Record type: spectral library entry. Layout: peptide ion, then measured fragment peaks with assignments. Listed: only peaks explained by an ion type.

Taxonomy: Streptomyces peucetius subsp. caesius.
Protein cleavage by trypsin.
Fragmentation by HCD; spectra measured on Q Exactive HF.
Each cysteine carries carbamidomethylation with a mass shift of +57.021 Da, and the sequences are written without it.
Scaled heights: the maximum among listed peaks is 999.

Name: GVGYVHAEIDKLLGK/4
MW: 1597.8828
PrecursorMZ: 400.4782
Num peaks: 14
129.102 999 a2
130.087 64 y1-NH3
136.076 426 Y immonium
147.114 96 y1
157.098 124 b2
186.124 74 a3
193.097 471 int(GY-CO)
204.134 220 y2
209.103 91 int(HA)
221.092 131 int(GY)
237.134 151 int(VH)
317.218 141 y3
462.600 53 y12³⁺
562.330 62 y10²⁺
P(correct): 0.99

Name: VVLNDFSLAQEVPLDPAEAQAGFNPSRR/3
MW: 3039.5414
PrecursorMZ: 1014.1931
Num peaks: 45
213.161 12 int(VL)
228.135 31 int(LN)
230.078 22 int(ND)
258.109 15 int(QE)
298.138 13 int(PAE)
312.227 31 b3
326.172 44 int(EVP)
329.144 20 int(AQE)
343.162 104 int(LND)
350.132 12 int(DFS)
357.177 16 int(QEV)
369.178 11 int(PAEA)
377.147 35 int(NDF)
428.211 16 int(AQEV)
442.230 26 int(VLND)
464.177 15 int(NDFS)
498.271 11 y4-NH3
515.306 14 y4
524.268 22 b5-NH3
541.298 31 b5
552.287 26 y10²⁺
612.315 12 y5-NH3
692.342 38 y13-NH3²⁺
700.856 999 y13²⁺
757.391 18 b7-H2O
758.362 26 y14²⁺
775.385 12 b7
816.402 13 y7-NH3
863.436 149 y16²⁺
871.448 16 b8-NH3
912.969 82 y17²⁺
977.492 85 y18²⁺
1032.514 18 y9
1033.009 49 y19-NH3²⁺
1041.524 51 y19²⁺
1077.039 167 y20²⁺
1103.555 30 y10
1133.587 48 y21²⁺
1177.101 67 y22²⁺
1250.618 47 y23²⁺
1365.162 32 y25²⁺
1383.667 36 y13-NH3
1400.706 191 y13
1708.852 22 y16-NH3
1725.833 13 y16
P(correct): 0.99

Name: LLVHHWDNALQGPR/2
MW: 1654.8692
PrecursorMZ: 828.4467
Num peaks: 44
158.092 43 y1-NH3
159.092 156 W immonium
175.119 247 y1
199.181 156 a2
209.141 92 int(VH-CO)
227.176 245 b2
237.136 130 int(VH)
247.131 87 int(HH-CO)
255.149 130 y2-NH3
272.176 226 y2
275.125 261 int(HH)
296.149 54 int(HW-CO)
312.163 57 y3-NH3
324.144 67 int(HW)
329.194 122 y3
350.218 56 int(LVH)
374.191 62 int(VHH)
378.214 84 y7²⁺
435.309 197 a4
440.221 32 y4-NH3
457.249 57 y4
463.304 207 b4
570.333 63 y5
572.369 170 a5
588.777 32 y10-NH3²⁺
597.296 385 y10²⁺
600.363 151 b5
641.368 64 y6
656.812 51 y11-H2O²⁺
665.824 213 y11²⁺
715.355 102 y12²⁺
738.391 30 y7-NH3
755.416 387 y7
786.436 56 b6
870.443 335 y8
901.463 73 b7
1039.489 41 y9-NH3
1056.523 999 y9
1086.534 38 b9
1176.536 62 y10-NH3
1193.583 794 y10
1327.684 30 b11
1330.645 167 y11
1429.691 44 y12
P(correct): 0.99

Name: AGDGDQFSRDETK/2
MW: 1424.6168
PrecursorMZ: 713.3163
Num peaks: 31
101.072 122 a2
129.066 228 b2
129.102 787 y1-H2O
130.087 429 y1-NH3
147.113 734 y1
173.055 255 int(GD)
230.149 168 y2-H2O
244.092 228 b3
248.160 999 y2
288.083 213 int(DGD)
301.114 116 b4
359.192 269 y3-H2O
377.206 184 y3
398.133 134 b5-H2O
416.141 284 b5
497.239 165 y8-NH3²⁺
591.774 734 y10²⁺
649.288 214 y11²⁺
677.798 212 y12²⁺
704.307 137 parent-H2O²⁺
704.808 179 parent-NH3²⁺
735.362 470 y6
864.418 178 y7-H2O
882.430 560 y7
993.461 252 y8-NH3
1010.484 328 y8
1049.424 264 b10
1125.529 117 y9
1178.481 548 b11
1279.518 238 b12
1297.548 109 y11
P(correct): 0.99